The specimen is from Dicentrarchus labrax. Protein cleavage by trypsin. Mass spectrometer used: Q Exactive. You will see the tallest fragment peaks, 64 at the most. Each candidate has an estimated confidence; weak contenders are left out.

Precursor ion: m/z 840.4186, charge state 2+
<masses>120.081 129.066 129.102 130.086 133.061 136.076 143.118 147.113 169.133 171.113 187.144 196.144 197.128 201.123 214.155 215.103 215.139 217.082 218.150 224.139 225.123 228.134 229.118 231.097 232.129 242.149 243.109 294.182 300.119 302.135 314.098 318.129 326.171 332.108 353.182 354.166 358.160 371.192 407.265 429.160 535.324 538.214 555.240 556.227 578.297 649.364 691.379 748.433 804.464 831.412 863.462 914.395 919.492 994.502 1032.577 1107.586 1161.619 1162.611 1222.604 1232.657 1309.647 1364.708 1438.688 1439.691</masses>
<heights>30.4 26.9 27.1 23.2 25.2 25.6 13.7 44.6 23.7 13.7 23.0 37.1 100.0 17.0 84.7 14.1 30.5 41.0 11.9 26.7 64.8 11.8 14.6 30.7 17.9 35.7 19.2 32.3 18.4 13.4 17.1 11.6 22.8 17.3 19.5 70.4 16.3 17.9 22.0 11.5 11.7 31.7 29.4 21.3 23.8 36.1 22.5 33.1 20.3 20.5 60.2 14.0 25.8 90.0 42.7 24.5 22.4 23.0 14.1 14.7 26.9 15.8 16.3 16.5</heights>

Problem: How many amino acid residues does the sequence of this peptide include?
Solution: A total of 14 residues.

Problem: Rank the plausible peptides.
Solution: QLESDIMDVNQIFK [99%]

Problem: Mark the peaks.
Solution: y1 at 147.113; y2 at 294.182; y3 at 407.265; y4 at 535.324; y5 at 649.364; y6 at 748.433; y7 at 863.462; y8 at 994.502; y9 at 1107.586; y10 at 1222.604; y11 at 1309.647; y12 at 1438.688; b2 at 242.149; b3 at 371.192; y1-H2O at 129.102; y1-NH3 at 130.086; b2-H2O at 224.139; b2-NH3 at 225.123; b3-H2O at 353.182; b3-NH3 at 354.166; b5-H2O at 555.240; b5-NH3 at 556.227; b8-H2O at 914.395; a2 at 214.155; p-H2O 2+ at 831.412; DI-CO internal at 201.123; DV internal at 215.103; ES internal at 217.082; DI internal at 229.118; NQ internal at 243.109; ESD-H2O internal at 314.098; ESD internal at 332.108; Imm-F at 120.081; y12 isotope at 1439.691

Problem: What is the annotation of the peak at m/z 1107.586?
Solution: The ion y9 gives the peak at m/z 1107.586; it corresponds to the last 9 residues (IMDVNQIFK), charge 1+.

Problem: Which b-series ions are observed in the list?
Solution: b2 and b3.

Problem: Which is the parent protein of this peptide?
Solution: Syntaxin-12 (LOC127372022, A0A8P4KF72), residues 338 to 351.